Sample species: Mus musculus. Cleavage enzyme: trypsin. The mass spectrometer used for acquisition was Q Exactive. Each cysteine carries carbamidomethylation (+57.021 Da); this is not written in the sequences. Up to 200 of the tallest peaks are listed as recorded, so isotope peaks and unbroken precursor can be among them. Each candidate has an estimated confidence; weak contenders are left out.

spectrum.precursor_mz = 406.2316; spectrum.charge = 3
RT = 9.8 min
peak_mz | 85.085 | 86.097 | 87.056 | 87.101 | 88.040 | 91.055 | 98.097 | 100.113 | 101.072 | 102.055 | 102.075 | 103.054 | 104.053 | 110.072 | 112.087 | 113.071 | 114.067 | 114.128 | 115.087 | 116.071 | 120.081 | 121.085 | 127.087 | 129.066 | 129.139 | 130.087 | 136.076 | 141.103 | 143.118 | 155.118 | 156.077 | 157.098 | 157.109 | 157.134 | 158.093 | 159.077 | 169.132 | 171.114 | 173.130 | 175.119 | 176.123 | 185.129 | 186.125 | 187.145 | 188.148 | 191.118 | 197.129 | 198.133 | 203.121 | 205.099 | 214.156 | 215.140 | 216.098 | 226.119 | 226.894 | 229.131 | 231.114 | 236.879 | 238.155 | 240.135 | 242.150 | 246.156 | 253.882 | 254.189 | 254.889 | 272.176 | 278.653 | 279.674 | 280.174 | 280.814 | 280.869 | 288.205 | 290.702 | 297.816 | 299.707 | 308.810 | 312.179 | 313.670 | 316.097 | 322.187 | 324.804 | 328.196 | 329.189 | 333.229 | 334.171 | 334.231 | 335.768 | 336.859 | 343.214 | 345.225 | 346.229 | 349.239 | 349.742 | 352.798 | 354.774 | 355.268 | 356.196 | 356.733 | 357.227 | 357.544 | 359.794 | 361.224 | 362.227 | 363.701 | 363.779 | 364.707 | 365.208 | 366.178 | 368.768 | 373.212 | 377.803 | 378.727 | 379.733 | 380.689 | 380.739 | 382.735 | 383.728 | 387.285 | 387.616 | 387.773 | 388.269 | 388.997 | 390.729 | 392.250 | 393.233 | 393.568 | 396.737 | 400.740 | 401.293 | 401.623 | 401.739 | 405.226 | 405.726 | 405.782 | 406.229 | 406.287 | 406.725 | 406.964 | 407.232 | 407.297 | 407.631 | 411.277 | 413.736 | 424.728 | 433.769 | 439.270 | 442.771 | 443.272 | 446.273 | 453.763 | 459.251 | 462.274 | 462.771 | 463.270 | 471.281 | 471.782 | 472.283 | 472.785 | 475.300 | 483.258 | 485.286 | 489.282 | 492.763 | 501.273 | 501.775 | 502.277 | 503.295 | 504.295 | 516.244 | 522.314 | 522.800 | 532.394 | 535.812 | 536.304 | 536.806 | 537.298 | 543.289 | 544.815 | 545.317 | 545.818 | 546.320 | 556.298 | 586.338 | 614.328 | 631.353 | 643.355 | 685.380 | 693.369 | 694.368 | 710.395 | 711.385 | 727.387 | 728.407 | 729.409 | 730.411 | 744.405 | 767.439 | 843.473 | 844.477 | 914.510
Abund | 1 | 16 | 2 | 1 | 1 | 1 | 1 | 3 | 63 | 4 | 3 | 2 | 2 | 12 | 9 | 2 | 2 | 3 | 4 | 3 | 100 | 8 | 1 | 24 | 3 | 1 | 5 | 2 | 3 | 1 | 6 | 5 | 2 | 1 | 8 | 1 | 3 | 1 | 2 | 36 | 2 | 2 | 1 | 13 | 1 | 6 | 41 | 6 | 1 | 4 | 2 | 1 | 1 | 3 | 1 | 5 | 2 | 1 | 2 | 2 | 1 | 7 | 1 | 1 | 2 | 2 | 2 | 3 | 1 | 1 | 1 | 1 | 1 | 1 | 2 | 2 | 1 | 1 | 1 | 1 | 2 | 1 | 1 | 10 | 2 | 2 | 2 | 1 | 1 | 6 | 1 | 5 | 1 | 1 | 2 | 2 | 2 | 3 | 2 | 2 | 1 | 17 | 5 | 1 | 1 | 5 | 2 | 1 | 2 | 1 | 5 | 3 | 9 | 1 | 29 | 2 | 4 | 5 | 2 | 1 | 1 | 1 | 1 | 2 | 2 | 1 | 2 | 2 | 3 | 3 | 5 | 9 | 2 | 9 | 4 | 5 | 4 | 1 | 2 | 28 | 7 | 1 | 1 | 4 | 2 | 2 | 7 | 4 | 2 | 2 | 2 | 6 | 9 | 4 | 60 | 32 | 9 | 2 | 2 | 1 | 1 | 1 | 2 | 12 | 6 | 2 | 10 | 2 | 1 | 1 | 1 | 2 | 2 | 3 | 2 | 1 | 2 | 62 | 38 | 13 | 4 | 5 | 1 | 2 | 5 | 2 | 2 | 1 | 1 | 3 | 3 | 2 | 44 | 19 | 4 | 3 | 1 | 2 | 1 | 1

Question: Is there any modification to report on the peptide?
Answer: Yes. What should be reported: dimethylation on K5.

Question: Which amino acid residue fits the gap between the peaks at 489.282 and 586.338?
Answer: The step is 97.056; proline (P) has residue mass 97.053 and matches it.

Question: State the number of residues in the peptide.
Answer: 12 amino acid residues.

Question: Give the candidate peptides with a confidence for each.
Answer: GAFGK(+28.03)PQGTVAR
Confidence in the match: very likely, 90%

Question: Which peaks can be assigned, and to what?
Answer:
m/z 101.07: a2
m/z 102.08: a2 iso1
m/z 112.09: R-NH3 immonium
m/z 120.08: F immonium
m/z 121.09: F immonium iso1
m/z 129.07: b2
m/z 143.12: internal VA-CO
m/z 157.11: y1-H2O
m/z 158.09: y1-NH3
m/z 159.08: internal GT
m/z 171.11: internal VA
m/z 175.12: y1
m/z 176.12: y1 iso1
m/z 205.10: internal FG
m/z 214.16: internal GK(+28.03)
m/z 226.12: internal PQ
m/z 229.13: y2-NH3
m/z 246.16: y2
m/z 254.19: internal K(+28.03)P
m/z 328.20: y3-NH3
m/z 345.23: y3
m/z 346.23: y3 iso1
m/z 356.20: y7-NH3^2+
m/z 361.22: internal FGK(+28.03)
m/z 362.23: internal FGK(+28.03) iso1
m/z 364.71: y7^2+
m/z 365.21: y7^2+ iso1
m/z 433.77: y8-H2O^2+
m/z 439.27: internal GK(+28.03)PQ
m/z 442.77: y8^2+
m/z 443.27: y8^2+ iso1
m/z 446.27: y4
m/z 462.27: y9-H2O^2+
m/z 462.77: y9-NH3^2+
m/z 463.27: y9-NH3^2+ iso1
m/z 471.28: y9^2+
m/z 471.78: y9^2+ iso1
m/z 472.28: y9^2+ iso2
m/z 472.79: y9^2+ iso3
m/z 483.26: internal PQGTV
m/z 485.29: y5-H2O
m/z 489.28: b5
m/z 503.30: y5
m/z 504.30: y5 iso1
m/z 535.81: y10-H2O^2+
m/z 536.30: y10-NH3^2+
m/z 536.81: y10-NH3^2+ iso1
m/z 544.82: y10^2+
m/z 545.32: y10^2+ iso1
m/z 545.82: y10^2+ iso2
m/z 546.32: y10^2+ iso3
m/z 586.34: b6
m/z 614.33: y6-NH3
m/z 631.35: y6
m/z 710.40: y7-H2O
m/z 711.39: y7-NH3
m/z 728.41: y7
m/z 729.41: y7 iso1
m/z 730.41: y7 iso2

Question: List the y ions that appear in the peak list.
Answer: y1, y2, y3, y4, y5, y6, y7, y8, y9 and y10.

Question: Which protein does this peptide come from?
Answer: Large ribosomal subunit protein uL16-like (Rpl10l, P86048), residues 117 to 128 (other genes whose proteins hold it: 2).